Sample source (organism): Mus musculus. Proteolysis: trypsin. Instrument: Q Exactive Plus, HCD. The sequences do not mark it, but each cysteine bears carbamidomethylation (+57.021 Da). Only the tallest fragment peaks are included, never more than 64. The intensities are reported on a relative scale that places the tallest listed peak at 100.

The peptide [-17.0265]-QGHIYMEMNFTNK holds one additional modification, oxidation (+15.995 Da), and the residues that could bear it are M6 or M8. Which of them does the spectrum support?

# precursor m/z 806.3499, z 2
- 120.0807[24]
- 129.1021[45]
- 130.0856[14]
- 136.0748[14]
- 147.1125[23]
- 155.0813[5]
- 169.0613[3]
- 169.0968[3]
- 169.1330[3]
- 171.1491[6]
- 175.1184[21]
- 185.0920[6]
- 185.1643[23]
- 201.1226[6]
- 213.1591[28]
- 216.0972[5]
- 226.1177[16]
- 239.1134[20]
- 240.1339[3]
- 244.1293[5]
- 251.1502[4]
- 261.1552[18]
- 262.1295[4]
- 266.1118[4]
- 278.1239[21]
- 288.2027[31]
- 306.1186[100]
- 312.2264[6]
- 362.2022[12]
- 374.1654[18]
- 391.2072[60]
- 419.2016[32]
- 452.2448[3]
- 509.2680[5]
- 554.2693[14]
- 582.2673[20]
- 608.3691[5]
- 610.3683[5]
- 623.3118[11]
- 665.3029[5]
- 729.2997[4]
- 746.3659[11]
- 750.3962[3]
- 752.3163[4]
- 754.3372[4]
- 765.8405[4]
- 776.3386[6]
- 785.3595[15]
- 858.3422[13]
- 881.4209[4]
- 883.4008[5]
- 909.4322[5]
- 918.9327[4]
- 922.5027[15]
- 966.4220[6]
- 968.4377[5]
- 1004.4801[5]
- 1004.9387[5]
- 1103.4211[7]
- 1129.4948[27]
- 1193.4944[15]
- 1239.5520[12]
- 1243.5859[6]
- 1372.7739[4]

b6 at 729.2997, b7 at 858.3422 and y7 at 883.4008 can be matched with the modification on M6, but not with it on M8. Result: site M6, [-17.0265]-QGHIYM[+15.9949]EMNFTNK.

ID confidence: 0.99
Ions assigned:
immonium F 120.0807
y1-18 129.1021
y1-17 130.0856
immonium Y 136.0748
y1 147.1125
b2 169.0613
int. TN 216.0972
y2-17 244.1293
int. HI 251.1502
y2 261.1552
a3 278.1239
b3 306.1186
y3 362.2022
a4 391.2072
b4 419.2016
y4 509.2680
a5 554.2693
b5 582.2673
y5 623.3118
b6-64 665.3029
b6 729.2997
b7 858.3422
y7 883.4008
b9 1103.4211
y9-64 1129.4948
y9 1193.4944